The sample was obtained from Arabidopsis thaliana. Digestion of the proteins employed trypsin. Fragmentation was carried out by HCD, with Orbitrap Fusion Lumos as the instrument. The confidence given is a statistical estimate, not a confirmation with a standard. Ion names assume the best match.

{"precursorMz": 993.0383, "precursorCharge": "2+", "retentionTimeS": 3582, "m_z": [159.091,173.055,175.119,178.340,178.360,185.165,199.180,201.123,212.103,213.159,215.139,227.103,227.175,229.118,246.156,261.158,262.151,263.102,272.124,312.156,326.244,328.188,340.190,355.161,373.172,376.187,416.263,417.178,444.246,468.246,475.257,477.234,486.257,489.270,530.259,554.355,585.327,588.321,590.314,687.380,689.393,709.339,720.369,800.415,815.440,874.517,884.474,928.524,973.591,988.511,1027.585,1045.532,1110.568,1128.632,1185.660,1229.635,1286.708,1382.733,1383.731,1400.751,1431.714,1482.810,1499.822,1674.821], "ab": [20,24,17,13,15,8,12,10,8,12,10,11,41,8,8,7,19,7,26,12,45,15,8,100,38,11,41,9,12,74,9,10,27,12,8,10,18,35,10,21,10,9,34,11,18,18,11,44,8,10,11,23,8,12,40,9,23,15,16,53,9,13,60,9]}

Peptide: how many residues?
19 residues long.

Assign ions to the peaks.
173.055: b1
175.119: y1
185.165: internal-IV-CO
201.123: internal-VT
213.159: internal-IV
215.139: internal-TI
246.156: y2
272.124: b2
355.161: b3-H2O
373.172: b3
416.263: y4
468.246: b4-H2O
486.257: b4
585.327: b5
687.380: y7
800.415: b7
815.440: y8
928.524: y9
1027.585: y10
1128.632: y11
1185.660: y12
1286.708: y13
1382.733: y14-H2O
1383.731: y14-NH3
1400.751: y14
1499.822: y15

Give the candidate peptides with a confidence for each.
(carb)-EVTIVNTGTVLQVGDGIAR
Probability correct: 0.90

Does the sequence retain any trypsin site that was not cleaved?
No missed sites.